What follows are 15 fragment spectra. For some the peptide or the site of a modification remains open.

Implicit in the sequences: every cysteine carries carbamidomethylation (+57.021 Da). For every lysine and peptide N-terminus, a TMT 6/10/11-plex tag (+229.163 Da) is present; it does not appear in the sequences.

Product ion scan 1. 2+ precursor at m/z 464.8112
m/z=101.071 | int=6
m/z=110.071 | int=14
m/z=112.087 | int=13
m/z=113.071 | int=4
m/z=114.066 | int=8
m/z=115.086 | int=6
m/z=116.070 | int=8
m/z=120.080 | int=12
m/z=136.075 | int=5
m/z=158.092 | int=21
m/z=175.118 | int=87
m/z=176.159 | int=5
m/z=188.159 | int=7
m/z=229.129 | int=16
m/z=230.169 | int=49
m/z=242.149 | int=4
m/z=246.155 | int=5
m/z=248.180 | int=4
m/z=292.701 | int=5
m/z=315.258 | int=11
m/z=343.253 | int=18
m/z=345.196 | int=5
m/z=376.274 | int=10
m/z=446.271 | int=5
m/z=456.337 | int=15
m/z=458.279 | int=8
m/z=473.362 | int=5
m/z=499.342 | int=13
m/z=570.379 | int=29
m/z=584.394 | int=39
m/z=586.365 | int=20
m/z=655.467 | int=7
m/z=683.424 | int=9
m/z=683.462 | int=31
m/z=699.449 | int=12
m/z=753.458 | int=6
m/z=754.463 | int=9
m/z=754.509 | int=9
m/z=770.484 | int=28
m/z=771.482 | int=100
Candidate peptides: {"LGVAIAR": "75%", "none of these": "25%"}
Assigned peaks: R-NH3 immonium at 112.087; y1-NH3+ at 158.092; y1+ at 175.118; y2-NH3+ at 229.129; cleaved tag at 230.169; y2+ at 246.155; a1+ at 315.258; b1+ at 343.253; b3+ at 499.342; b4+ at 570.379; y6+ at 586.365; a5+ at 655.467; b5+ at 683.462

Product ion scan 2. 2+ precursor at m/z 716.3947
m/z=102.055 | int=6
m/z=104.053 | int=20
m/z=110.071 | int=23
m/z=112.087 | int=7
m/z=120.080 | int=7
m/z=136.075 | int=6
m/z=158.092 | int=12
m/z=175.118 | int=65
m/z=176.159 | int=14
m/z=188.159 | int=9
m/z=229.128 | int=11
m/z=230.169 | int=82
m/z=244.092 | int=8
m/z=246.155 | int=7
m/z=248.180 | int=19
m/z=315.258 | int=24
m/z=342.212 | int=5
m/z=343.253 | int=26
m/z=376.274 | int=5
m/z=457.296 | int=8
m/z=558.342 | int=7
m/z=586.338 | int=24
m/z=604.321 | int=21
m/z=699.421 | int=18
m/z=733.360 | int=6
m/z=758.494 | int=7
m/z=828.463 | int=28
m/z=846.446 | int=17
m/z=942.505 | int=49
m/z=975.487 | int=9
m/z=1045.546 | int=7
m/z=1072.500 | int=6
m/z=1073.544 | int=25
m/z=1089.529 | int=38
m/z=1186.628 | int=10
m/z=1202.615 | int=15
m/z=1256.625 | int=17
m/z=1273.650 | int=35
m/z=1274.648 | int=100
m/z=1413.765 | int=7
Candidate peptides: no reliable match

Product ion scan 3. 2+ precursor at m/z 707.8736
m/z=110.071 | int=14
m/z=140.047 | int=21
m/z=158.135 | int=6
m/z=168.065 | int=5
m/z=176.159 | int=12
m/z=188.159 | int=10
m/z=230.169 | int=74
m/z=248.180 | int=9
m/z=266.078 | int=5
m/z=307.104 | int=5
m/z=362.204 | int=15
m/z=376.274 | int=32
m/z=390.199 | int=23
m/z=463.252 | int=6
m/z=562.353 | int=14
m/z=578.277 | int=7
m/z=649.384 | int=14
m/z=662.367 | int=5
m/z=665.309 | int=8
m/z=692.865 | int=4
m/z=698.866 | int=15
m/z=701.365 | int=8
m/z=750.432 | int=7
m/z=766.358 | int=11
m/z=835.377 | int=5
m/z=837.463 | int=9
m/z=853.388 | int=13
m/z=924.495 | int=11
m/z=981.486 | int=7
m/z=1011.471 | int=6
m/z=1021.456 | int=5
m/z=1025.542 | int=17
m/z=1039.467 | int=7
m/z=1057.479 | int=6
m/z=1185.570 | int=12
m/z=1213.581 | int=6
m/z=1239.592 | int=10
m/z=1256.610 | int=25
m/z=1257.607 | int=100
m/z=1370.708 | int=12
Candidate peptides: not identified

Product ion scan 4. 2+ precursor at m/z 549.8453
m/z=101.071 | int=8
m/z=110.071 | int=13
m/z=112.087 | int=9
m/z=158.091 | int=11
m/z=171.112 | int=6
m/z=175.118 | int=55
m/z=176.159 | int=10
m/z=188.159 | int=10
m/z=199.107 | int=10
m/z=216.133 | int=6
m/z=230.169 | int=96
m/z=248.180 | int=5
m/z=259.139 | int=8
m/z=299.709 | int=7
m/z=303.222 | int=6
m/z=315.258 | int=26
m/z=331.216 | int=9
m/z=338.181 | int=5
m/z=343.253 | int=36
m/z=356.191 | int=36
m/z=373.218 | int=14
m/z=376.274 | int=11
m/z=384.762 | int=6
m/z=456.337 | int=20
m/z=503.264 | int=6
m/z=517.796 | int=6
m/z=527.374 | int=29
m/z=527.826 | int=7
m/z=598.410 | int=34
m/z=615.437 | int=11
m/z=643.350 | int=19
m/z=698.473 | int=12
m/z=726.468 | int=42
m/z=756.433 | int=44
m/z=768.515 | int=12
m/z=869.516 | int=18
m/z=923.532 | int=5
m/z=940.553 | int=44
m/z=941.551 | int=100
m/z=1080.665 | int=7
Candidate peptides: {"ILAAQPTR": "95%"}
Assigned peaks: Q immonium at 101.071; R-NH3 immonium at 112.087; y1-NH3+ at 158.091; int PT-CO at 171.112; y1+ at 175.118; int PT at 199.107; cleaved tag at 230.169; y2-NH3+ at 259.139; a1+ at 315.258; b1+ at 343.253; y3-NH3+ at 356.191; y3+ at 373.218; b2+ at 456.337; b3+ at 527.374; b4+ at 598.410; y6+ at 643.350; a5+ at 698.473; b5+ at 726.468; y7+ at 756.433

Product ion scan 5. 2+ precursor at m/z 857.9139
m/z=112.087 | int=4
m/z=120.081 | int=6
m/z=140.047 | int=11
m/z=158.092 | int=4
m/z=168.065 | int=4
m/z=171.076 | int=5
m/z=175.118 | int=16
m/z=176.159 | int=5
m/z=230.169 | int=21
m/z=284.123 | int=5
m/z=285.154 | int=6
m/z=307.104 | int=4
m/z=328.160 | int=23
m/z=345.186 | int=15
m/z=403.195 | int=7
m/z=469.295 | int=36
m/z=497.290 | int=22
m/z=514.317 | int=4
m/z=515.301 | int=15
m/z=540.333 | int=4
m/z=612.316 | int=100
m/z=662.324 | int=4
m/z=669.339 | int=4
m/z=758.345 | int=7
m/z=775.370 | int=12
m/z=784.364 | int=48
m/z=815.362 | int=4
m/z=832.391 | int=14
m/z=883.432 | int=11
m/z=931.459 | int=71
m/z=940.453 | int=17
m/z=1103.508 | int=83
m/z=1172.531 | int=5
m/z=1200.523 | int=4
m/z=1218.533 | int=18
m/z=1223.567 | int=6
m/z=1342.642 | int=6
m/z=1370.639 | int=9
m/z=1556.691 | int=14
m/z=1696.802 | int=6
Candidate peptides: no peptide assigned

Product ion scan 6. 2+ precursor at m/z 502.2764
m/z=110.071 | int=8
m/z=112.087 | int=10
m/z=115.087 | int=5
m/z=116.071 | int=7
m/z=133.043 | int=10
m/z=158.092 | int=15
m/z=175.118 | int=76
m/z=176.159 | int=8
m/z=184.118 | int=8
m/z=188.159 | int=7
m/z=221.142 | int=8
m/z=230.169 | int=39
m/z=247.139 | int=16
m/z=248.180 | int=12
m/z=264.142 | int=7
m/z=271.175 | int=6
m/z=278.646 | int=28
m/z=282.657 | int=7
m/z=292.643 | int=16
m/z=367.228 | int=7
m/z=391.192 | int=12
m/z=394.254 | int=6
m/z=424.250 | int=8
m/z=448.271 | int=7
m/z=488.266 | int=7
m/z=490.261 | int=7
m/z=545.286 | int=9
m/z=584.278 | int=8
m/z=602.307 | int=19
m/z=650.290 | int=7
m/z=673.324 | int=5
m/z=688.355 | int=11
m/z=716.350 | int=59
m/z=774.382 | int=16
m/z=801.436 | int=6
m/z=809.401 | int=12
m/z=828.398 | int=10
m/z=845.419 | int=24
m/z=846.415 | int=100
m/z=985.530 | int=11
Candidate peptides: {"GGGSGGNIR": "85%", "none of these": "15%"}
Assigned peaks: R-NH3 immonium at 112.087; y1-NH3+ at 158.092; y1+ at 175.118; cleaved tag at 230.169; y2-NH3+ at 271.175; b4+ at 488.266; b5+ at 545.286; b6+ at 602.307; a7+ at 688.355; b7+ at 716.350

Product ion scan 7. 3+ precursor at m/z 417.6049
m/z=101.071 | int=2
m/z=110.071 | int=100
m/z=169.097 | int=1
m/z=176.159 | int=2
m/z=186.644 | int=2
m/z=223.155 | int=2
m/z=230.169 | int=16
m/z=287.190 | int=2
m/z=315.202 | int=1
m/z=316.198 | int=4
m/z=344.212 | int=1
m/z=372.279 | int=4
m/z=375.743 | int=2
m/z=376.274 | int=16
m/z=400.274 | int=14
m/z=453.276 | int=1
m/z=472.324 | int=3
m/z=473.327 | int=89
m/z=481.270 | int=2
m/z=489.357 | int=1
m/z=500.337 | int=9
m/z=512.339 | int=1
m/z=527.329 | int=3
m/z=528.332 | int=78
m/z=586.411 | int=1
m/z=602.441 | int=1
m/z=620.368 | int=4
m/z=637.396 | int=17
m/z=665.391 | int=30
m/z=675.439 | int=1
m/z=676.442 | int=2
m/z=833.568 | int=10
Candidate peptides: {"GIQHIPK": "90%"}
Assigned peaks: Q immonium at 101.071; H immonium at 110.071; cleaved tag at 230.169; b1+ at 287.190; a2+ at 372.279; y1+ at 376.274; b2+ at 400.274; y2+ at 473.327; a3+ at 500.337; b3+ at 528.332; y3+ at 586.411; a4+ at 637.396; b4+ at 665.391

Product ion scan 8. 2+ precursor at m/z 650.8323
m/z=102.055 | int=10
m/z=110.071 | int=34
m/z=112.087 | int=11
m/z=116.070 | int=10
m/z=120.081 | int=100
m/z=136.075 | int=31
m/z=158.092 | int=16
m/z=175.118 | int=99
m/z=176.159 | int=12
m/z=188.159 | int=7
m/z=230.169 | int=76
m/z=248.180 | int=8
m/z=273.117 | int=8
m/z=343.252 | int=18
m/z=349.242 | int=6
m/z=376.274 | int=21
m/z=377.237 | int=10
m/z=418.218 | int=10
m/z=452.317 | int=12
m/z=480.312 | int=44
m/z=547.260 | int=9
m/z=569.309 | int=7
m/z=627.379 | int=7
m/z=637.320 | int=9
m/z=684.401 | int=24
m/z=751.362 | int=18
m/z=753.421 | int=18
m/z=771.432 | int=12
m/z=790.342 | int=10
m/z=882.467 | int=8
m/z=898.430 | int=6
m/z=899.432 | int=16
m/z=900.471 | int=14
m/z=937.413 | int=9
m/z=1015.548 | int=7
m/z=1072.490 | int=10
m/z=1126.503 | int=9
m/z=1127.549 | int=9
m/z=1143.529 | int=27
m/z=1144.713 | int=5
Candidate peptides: {"FMENFLDR": "85%", "none of these": "15%"}
Assigned peaks: E immonium at 102.055; R-NH3 immonium at 112.087; F immonium at 120.081; y1-NH3+ at 158.092; y1+ at 175.118; cleaved tag at 230.169; y2-NH3+ at 273.117; a1+ at 349.242; b1+ at 377.237; b3+ at 637.320; b4+ at 751.362; b5+ at 898.430

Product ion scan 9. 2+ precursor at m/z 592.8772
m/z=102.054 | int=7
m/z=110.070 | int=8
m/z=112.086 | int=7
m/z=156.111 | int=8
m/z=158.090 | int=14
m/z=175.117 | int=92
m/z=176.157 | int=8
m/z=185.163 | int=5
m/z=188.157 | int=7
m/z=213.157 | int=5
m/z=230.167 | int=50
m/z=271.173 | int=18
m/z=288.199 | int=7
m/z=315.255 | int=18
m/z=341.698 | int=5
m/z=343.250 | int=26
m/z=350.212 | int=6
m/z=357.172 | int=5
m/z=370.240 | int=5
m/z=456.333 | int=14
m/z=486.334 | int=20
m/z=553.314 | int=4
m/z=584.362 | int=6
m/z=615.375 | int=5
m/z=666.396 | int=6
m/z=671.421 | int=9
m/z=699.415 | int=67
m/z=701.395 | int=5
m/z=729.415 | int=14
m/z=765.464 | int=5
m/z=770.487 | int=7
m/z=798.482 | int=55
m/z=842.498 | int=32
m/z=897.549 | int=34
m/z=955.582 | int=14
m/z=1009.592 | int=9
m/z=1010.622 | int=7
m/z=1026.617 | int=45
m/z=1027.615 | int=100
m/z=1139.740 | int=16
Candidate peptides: {"LLNEVVLR": "98%"}
Assigned peaks: E immonium at 102.054; R-NH3 immonium at 112.086; y1-NH3+ at 158.090; y1+ at 175.117; int VL-CO at 185.163; int VL at 213.157; cleaved tag at 230.167; y2-NH3+ at 271.173; y2+ at 288.199; a1+ at 315.255; b1+ at 343.250; int LNE at 357.172; y3-NH3+ at 370.240; b2+ at 456.333; y4+ at 486.334; p-NH3++ at 584.362; y5+ at 615.375; a4+ at 671.421; b4+ at 699.415; y6+ at 729.415; a5+ at 770.487; b5+ at 798.482; y7+ at 842.498; b6+ at 897.549; b7+ at 1010.622

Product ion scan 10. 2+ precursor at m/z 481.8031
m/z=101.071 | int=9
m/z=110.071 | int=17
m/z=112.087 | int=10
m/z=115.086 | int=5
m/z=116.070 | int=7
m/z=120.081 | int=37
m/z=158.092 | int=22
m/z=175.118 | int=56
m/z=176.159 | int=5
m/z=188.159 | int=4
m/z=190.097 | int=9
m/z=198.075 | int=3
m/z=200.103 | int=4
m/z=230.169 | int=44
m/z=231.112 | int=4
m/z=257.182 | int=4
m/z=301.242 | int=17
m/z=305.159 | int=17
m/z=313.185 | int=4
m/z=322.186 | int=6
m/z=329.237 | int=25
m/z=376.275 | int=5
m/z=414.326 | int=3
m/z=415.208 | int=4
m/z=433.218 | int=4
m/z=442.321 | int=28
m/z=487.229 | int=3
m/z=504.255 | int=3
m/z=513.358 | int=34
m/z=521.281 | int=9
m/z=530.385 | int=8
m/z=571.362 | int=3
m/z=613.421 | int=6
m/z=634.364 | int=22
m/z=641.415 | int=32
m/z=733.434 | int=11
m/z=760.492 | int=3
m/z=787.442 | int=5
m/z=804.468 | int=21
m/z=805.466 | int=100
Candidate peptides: {"VLAAGFR": "25%", "VLAAFGR": "10%", "none of these": "65%"}
The order of two neighbouring residues is in doubt.
Assigned peaks (first sequence): R-NH3 immonium at 112.087; F immonium at 120.081; y1-NH3+ at 158.092; y1+ at 175.118; int AAG at 200.103; cleaved tag at 230.169; a1+ at 301.242; y2-NH3+ at 305.159; int LAAG at 313.185; y2+ at 322.186; b1+ at 329.237; a2+ at 414.326; y4-NH3+ at 433.218; b2+ at 442.321; y5-NH3+ at 504.255; b3+ at 513.358; y5+ at 521.281; a5+ at 613.421; y6+ at 634.364; b5+ at 641.415

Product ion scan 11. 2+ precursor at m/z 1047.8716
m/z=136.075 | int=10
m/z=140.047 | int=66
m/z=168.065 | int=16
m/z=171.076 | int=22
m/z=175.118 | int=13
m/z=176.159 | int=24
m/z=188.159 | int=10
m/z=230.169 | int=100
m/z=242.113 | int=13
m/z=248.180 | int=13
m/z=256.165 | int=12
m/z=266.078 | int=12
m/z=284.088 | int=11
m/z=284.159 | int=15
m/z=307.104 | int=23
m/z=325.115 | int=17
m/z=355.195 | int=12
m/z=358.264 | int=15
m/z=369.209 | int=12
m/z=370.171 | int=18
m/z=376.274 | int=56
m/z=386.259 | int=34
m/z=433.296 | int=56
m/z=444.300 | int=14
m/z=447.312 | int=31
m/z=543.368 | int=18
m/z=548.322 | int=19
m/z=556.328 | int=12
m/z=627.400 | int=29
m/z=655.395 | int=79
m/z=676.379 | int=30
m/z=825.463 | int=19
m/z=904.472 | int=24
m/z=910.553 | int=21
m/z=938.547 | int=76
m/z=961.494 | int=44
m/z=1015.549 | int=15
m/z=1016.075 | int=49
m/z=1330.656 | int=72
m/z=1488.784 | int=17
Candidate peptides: unidentified

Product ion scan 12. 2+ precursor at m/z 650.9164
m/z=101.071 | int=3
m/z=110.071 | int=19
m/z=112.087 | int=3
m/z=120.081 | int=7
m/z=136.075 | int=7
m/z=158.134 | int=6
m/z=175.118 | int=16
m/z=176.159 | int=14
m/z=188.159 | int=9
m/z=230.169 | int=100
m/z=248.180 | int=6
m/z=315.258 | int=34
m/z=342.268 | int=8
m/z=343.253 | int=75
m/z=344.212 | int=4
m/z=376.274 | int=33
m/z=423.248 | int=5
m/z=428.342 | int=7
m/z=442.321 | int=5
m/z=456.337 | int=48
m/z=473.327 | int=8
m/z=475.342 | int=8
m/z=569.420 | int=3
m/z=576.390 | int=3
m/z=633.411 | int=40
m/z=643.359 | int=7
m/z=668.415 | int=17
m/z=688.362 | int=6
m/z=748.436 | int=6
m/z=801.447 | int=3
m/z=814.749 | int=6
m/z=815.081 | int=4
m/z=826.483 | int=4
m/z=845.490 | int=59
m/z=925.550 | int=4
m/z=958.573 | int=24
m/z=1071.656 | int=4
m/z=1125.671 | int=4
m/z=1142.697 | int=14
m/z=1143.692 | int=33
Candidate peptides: {"ILPDGTVK": "99%"}
Assigned peaks: cleaved tag at 230.169; a1+ at 315.258; b1+ at 343.253; y1+ at 376.274; y6++ at 423.248; a2+ at 428.342; b2+ at 456.337; y2+ at 475.342; y3+ at 576.390; y4+ at 633.411; b4+ at 668.415; y5+ at 748.436; b6+ at 826.483; y6+ at 845.490; b7+ at 925.550; y7+ at 958.573

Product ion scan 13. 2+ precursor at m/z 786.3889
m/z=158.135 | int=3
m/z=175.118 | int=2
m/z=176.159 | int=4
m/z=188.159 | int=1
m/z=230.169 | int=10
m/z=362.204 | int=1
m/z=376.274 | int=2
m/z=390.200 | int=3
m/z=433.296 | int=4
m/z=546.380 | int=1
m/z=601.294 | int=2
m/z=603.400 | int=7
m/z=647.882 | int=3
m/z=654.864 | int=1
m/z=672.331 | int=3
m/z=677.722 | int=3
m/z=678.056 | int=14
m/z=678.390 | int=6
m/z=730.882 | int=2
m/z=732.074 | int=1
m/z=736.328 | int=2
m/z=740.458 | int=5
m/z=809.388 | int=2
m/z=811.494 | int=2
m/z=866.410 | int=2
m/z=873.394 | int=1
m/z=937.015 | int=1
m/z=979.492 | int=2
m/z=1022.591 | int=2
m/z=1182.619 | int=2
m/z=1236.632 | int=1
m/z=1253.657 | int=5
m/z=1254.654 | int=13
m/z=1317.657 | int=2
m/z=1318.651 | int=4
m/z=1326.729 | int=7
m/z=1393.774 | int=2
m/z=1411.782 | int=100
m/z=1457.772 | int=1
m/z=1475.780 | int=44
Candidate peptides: no confident match

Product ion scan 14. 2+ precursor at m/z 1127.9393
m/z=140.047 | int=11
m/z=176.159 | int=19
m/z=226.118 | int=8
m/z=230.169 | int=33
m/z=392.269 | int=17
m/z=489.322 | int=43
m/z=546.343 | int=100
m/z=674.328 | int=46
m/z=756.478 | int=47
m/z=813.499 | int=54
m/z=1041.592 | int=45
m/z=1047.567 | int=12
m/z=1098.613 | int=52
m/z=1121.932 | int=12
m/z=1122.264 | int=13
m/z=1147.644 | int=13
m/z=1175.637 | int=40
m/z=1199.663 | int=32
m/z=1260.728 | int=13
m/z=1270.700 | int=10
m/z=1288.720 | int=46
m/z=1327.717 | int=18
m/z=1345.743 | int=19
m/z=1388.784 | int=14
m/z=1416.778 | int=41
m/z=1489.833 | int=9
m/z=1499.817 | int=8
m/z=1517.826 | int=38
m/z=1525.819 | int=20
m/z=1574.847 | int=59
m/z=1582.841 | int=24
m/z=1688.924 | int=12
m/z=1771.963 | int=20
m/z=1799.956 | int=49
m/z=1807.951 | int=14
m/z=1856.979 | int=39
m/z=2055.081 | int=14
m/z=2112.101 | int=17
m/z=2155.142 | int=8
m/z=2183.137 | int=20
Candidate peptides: no peptide assigned

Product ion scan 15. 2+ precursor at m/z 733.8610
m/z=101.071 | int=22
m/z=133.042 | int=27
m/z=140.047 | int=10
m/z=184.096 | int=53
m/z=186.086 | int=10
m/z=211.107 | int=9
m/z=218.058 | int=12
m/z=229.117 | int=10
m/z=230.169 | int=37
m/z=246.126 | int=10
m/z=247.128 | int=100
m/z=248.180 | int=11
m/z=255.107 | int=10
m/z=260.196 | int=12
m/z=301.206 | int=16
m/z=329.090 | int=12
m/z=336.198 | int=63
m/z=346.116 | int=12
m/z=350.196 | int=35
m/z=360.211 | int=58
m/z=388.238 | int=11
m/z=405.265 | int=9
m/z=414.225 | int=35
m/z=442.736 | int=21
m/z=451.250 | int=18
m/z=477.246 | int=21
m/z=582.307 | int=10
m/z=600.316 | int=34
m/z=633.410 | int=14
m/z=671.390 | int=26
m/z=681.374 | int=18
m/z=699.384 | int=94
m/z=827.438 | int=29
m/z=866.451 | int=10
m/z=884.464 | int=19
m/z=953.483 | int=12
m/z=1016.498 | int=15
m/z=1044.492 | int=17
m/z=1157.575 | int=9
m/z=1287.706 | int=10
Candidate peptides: unassigned

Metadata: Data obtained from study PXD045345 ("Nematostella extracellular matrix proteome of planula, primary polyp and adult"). Species: Nematostella vectensis. The proteins had been digested by trypsin. Tandem mass spectra were obtained on Q Exactive.